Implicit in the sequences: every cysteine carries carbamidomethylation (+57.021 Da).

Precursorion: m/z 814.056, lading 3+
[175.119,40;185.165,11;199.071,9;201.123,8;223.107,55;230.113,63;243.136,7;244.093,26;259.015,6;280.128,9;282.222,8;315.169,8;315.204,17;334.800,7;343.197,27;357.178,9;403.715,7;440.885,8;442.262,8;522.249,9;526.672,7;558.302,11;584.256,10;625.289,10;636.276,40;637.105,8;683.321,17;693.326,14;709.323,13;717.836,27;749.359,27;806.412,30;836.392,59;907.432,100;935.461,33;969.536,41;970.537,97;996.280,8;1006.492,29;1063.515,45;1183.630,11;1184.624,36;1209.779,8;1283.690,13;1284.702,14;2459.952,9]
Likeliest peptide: HVGDLGNIEANEQGVASINMTDR, confident
Modifications: none; Calculated monoisotopic mass: 2439.1448 Da; Share of listed intensity explained: 50%; Cleavages seen: 12 of 22; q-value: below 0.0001; Source protein: Superoxide dismutase [Cu-Zn] (TRIADDRAFT_38351, B3S9R7); Measured neutral mass: 2439.146 Da; Order taken from the database: H1-N7, N11-E12, N19-D22
Interpreted peaks: y1 at 175.12 | internal SI at 201.12 | internal IE at 243.14 | internal NE at 244.09 | internal NIE at 357.18 | b8++ at 403.72 | b12++ at 625.29 | y5 at 636.28 | b7 at 693.33 | b14-NH3++ at 709.32 | b14++ at 717.84 | y6 at 749.36 | b8 at 806.41 | y7 at 836.39 | y8 at 907.43 | b9 at 935.46 | b10 at 1006.49 | y10 at 1063.52

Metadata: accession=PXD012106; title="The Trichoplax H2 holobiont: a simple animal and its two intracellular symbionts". This one is from Trichoplax sp. H2. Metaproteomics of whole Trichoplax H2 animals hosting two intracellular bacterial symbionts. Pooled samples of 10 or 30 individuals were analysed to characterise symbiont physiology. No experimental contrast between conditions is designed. Proteins were cut into peptides with trypsin. The fragmentation method was HCD, and the measurements were made on Q Exactive.